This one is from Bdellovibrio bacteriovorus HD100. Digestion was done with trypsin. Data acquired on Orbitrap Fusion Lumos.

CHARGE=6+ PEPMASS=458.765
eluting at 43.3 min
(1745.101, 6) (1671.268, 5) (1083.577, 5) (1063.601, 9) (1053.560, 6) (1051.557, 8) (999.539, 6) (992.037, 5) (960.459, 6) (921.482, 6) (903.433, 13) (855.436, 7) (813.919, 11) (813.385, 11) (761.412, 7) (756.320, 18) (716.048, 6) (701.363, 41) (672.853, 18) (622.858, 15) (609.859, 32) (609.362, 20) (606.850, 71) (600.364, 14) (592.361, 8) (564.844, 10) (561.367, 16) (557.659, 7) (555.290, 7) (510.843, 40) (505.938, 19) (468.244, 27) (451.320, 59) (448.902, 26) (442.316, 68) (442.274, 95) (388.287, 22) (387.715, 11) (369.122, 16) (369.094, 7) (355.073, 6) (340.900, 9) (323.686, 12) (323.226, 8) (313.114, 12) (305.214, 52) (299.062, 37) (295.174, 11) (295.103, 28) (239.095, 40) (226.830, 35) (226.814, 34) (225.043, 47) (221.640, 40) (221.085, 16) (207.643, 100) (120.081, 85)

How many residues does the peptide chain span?
Residue count: 16.

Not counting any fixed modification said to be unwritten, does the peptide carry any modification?
Yes, this peptide carries a TMTpro tag on the N-terminus, a TMTpro tag on K15 and a TMTpro tag on K16.

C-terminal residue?
Lysine, written K.

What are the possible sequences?
(tmtpro)-HFGQAIRDDGPQTHK(tmtpro)K(tmtpro) - 0.99

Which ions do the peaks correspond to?
imm. F (120.081), b1++ (221.640), b2++ (295.174), tag ion (305.214), b3++ (323.686), y3+++ (340.900), b4++ (387.715), b1 (442.274), y2++ (442.316), b9+++ (448.902), y1 (451.320), y3++ (510.843), y4++ (561.367), b9++ (672.853), b10++ (701.363), b12++ (813.919), b13-H2O++ (855.436)